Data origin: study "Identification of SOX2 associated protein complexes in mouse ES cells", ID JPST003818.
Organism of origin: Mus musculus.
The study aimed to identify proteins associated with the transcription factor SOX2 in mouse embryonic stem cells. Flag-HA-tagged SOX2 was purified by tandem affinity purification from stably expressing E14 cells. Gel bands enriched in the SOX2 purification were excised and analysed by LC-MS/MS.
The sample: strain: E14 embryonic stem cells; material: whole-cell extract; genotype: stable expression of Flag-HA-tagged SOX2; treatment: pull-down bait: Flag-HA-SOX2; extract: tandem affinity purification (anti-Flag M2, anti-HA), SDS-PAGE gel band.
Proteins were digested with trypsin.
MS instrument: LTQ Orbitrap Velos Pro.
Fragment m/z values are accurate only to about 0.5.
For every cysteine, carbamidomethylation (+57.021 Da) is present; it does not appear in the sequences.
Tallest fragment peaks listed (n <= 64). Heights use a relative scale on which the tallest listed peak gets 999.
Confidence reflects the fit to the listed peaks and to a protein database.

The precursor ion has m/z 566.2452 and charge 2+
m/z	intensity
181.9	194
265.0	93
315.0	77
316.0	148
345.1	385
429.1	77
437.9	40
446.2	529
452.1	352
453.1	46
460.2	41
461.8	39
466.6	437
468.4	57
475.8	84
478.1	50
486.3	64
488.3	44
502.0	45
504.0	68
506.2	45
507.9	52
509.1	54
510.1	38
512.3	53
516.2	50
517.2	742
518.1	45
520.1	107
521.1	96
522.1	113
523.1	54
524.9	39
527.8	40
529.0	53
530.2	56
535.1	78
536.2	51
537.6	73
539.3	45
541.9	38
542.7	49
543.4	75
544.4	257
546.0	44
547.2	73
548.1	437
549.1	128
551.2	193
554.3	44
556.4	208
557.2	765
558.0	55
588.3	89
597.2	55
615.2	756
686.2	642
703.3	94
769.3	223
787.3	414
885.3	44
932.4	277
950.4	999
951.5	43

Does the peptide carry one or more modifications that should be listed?
No, there is none to report.

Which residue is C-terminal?
Tyrosine (Y)

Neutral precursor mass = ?
1130.476 Da, from (m/z − 1.00728) × 2.

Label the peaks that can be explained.
181.9 [y1]; 345.1 [y2]; 446.2 [y3]; 517.2 [y4]; 588.3 [y5]; 703.3 [y6]; 544.4 [b5]; 615.2 [b6]; 686.2 [b7]; 787.3 [b8]; 950.4 [b9]; 885.3 [y8-H2O]; 597.2 [b6-H2O]; 769.3 [b8-H2O]; 932.4 [b9-H2O]; 516.2 [a5]; 557.2 [p-H2O^2+]; 518.1 [y4 isotope]; 951.5 [b9 isotope]

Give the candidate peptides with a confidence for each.
VEAEDAATYY (almost certain)

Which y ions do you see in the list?
y1, y2, y3, y4, y5 and y6.